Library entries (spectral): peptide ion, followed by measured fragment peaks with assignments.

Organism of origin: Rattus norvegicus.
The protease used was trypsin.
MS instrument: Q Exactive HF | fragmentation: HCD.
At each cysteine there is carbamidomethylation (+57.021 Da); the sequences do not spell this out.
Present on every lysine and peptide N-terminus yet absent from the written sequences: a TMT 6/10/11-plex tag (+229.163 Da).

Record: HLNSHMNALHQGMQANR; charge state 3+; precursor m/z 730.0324
1301.672   0.35; 1300.688   0.40; 1299.679   0.31; 1247.683   0.27
1239.596   0.32 = y11; 1134.564   0.29 = b8; 1092.614   0.28; 1054.526   0.29 = y9
985.529   0.15; 941.440   1.00 = y8; 818.451   0.18 = b5; 804.378   0.80 = y7
787.351   0.20 = y7-NH3; 724.360   0.21 = precursor-NH3³⁺; 720.409   0.22; 697.865   0.21
697.378   0.29; 681.389   0.21 = b4; 677.871   0.51; 676.322   0.79 = y6
658.356   0.37; 648.350   0.87; 567.791   0.82 = b8²⁺; 546.810   0.15
532.270   0.78 = b7²⁺; 475.250   0.18 = b6²⁺; 472.277   0.21; 471.225   0.32 = y8²⁺
409.728   0.35 = b5²⁺; 395.732   0.39; 367.231   0.31 = b1; 253.130   0.17
230.171   0.58 = cleaved tag; 218.707   0.85; 204.088   0.16; 175.119   0.36 = y1
156.949   0.15; 138.055   0.18; 110.072   0.81 = H immonium; 107.967   0.39
Estimated confidence: very high, 99%